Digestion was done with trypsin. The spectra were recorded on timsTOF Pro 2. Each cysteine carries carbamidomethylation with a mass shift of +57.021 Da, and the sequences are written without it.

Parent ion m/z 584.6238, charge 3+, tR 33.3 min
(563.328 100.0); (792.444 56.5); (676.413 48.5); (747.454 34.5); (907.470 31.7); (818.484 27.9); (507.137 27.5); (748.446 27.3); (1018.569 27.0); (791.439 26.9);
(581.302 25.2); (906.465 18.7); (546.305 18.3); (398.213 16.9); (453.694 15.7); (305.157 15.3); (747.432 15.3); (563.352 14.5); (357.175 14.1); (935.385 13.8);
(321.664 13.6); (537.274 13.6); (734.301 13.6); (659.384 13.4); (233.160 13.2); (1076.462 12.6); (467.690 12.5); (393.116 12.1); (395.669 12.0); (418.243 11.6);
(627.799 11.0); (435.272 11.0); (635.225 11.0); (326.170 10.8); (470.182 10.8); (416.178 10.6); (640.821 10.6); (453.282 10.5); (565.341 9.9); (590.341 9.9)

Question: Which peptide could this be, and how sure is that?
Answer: {"M[Oxidation]EDDKVAEAAIQIFR": "very high, 99%"}

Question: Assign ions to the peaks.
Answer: 305.16 is y2-NH3, 418.24 is y3-NH3, 435.27 is y3, 467.69 is b8^2, 507.14 is b4, 546.31 is y4-NH3, 563.33 is y4, 635.23 is b5, 659.38 is y5-NH3, 676.41 is y5, 734.30 is b6, 747.45 is y6, 818.48 is y7, 1018.57 is y9, 1076.46 is b10

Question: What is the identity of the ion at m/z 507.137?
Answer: m/z 507.137 is identified as b4, representing the first 4 residues (MEDD), charge 1+.